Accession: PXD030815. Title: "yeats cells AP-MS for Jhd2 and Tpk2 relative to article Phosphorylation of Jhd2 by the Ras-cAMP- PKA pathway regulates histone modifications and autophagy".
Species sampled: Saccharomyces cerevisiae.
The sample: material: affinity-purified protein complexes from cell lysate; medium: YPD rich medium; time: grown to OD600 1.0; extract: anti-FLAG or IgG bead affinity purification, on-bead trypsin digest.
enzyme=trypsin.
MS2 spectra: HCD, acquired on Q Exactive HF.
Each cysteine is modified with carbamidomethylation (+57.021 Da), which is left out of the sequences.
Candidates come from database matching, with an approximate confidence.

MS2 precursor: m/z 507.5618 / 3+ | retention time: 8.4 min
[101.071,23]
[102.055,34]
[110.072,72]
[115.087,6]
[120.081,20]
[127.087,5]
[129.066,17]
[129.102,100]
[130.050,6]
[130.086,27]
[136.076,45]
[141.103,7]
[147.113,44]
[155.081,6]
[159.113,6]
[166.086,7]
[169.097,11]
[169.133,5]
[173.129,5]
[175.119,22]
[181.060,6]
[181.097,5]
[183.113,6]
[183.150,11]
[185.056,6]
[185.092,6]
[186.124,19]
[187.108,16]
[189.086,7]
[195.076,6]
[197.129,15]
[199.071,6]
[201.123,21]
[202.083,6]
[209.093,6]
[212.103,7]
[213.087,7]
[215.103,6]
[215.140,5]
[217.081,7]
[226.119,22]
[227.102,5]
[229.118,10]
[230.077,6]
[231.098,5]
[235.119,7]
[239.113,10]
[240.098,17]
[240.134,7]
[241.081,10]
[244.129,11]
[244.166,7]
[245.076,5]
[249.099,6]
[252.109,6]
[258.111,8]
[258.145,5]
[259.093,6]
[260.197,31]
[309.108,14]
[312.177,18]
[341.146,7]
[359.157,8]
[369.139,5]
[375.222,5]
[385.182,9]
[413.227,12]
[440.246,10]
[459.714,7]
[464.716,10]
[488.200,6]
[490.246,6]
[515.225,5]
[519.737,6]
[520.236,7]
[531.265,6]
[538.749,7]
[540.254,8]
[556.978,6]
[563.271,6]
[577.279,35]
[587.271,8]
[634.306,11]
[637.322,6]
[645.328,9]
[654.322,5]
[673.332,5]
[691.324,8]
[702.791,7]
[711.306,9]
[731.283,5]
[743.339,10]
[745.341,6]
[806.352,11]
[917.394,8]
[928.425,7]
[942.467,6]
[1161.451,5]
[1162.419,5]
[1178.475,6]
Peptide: VDKDEQDNSDDLK
Posterior probability: 0.99
Matched intensity: 33%
Backbone bonds with an ion: 11 of 12
Source protein: Uncharacterized protein YGR237C (YGR237C, P50089)
Position in protein: 531-543
Protein's organism: Saccharomyces cerevisiae
Ion assignments: y1 at 147.11; y2 at 260.20; y3 at 375.22; y4 at 490.25; y5 at 577.28; y6 at 691.32; y7 at 806.35; y10 at 1178.48; y12++ at 711.31; b2 at 215.10; b5 at 587.27; y1-H2O at 129.10; y1-NH3 at 130.09; y8-NH3 at 917.39; y10-NH3 at 1161.45; y12-NH3++ at 702.79; a2 at 187.11; imm Q at 101.07; imm E at 102.06